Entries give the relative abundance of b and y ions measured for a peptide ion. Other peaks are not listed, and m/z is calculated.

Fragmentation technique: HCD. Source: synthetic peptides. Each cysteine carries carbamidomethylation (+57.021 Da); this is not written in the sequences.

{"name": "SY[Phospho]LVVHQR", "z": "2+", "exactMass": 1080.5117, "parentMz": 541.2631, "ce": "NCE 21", "moz": [175.1190, 303.1775, 331.0690, 376.2323, 440.2365, 444.1530, 497.7471, 539.3049, 543.2214, 638.3733, 642.2899, 751.4573, 779.3488, 907.4073], "RelativeIntensity": [1300, 3100, 5600, 1300, 8398, 6298, 800, 9999, 7001, 4199, 2500, 3401, 2600, 900], "assignment": ["y1", "y2", "b2", "y6²⁺", "y3", "b3", "y7²⁺", "y4", "b4", "y5", "b5", "y6", "b6", "b7"]}

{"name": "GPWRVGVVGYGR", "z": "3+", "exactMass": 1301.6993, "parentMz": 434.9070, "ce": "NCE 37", "moz": [155.0815, 175.1190, 232.1404, 249.1346, 298.6688, 327.1795, 341.1608, 395.2037, 452.2252, 481.7802, 497.2619, 536.2903, 551.2936, 574.8198, 596.3303, 650.3621, 653.3518, 707.3835, 752.4202, 806.4519], "RelativeIntensity": [800, 1800, 1300, 300, 200, 300, 200, 1300, 9999, 800, 1600, 200, 4199, 3899, 900, 400, 2800, 1200, 2199, 1100], "assignment": ["b2", "y1", "y2", "b4²⁺", "b5²⁺", "b6²⁺", "b3", "y3", "y4", "y9²⁺", "b4", "b10²⁺", "y5", "y10²⁺", "b5", "y6", "b6", "y7", "b7", "y8"]}

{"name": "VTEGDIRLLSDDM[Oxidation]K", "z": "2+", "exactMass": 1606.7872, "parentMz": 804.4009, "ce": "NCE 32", "moz": [147.1128, 201.1234, 294.1482, 409.1751, 502.2144, 524.2021, 553.7974, 611.2341, 639.8215, 657.8304, 704.3428, 724.3182, 754.8667, 771.3995, 837.4022, 884.4836, 993.5034, 997.5677, 1084.5997, 1106.5874, 1199.6266, 1278.6359, 1314.6536, 1407.6785, 1461.6890, 1508.7261], "RelativeIntensity": [2199, 1700, 6899, 1899, 900, 400, 1899, 1300, 1000, 300, 1200, 300, 2500, 1100, 300, 700, 600, 2400, 800, 900, 3401, 700, 9999, 900, 700, 300], "assignment": ["y1", "b2", "y2", "y3", "b5", "y4", "y9²⁺", "y5", "y11²⁺", "b12²⁺", "y12²⁺", "y6", "y13²⁺", "b7", "y7", "b8", "y8", "b9", "b10", "y9", "b11", "y11", "b12", "y12", "b13", "y13"]}

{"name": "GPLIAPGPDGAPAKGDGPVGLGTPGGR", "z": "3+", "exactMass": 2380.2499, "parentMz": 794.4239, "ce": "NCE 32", "moz": [155.0815, 175.1190, 232.1404, 268.1656, 381.2496, 386.2146, 452.2867, 487.2623, 544.2838, 634.3413, 657.3679, 714.3893, 718.3862, 753.9048, 782.4155, 813.4577, 839.9290, 875.4622, 888.4554, 910.5105, 916.9661, 965.4925, 967.5320, 1001.0110, 1057.5531, 1082.5588, 1114.5891, 1139.5803, 1267.6753, 1435.7653, 1563.8237], "RelativeIntensity": [3401, 700, 100, 4299, 900, 1300, 1300, 200, 1300, 300, 400, 1200, 1500, 300, 1400, 300, 200, 200, 1400, 500, 1600, 9999, 2700, 2800, 500, 300, 300, 1300, 400, 1899, 400], "assignment": ["b2", "y1", "y2", "b3", "b4", "y4", "b5", "y5", "y6", "y14²⁺", "y7", "y8", "y16²⁺", "y17²⁺", "y18²⁺", "y9", "y19²⁺", "b10", "y20²⁺", "y10", "y21²⁺", "y22²⁺", "y11", "y23²⁺", "y24²⁺", "y12", "b13", "y13", "y14", "y16", "y18"]}

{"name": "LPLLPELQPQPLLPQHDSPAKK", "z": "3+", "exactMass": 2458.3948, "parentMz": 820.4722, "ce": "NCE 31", "moz": [147.1128, 211.1441, 275.2078, 324.2282, 437.3122, 443.2976, 504.2671, 530.3297, 560.8091, 645.3566, 663.4076, 665.8775, 776.4916, 778.4332, 782.4155, 842.4625, 899.0045, 904.5502, 910.4741, 1007.5269, 1012.0522, 1068.5942, 1120.6110, 1125.1362, 1233.6949, 1330.7478, 1555.8591], "RelativeIntensity": [1300, 8998, 300, 9999, 3300, 1000, 1999, 1899, 600, 600, 1200, 1899, 1000, 2500, 1300, 200, 600, 3300, 300, 9101, 5497, 700, 1500, 400, 300, 4599, 2900], "assignment": ["y1", "b2", "y2", "b3", "b4", "y4", "y9²⁺", "y5", "y10²⁺", "y6", "b6", "y12²⁺", "b7", "y14²⁺", "y7", "y15²⁺", "y16²⁺", "b8", "y8", "y9", "y18²⁺", "y19²⁺", "y10", "y20²⁺", "y11", "y12", "y14"]}

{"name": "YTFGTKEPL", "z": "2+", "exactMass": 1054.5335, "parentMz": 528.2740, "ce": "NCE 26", "moz": [132.1019, 229.1547, 265.1183, 358.1973, 396.2185, 446.7424, 462.7267, 469.2082, 486.2922, 570.2559, 587.3399, 644.3614, 698.3508, 791.4298, 827.3934, 892.4775, 924.4462], "RelativeIntensity": [300, 4299, 6401, 300, 1899, 400, 800, 200, 600, 100, 900, 4399, 300, 9999, 3100, 1899, 200], "assignment": ["y1", "y2", "b2", "y3", "y7²⁺", "y8²⁺", "b8²⁺", "b4", "y4", "b5", "y5", "y6", "b6", "y7", "b7", "y8", "b8"]}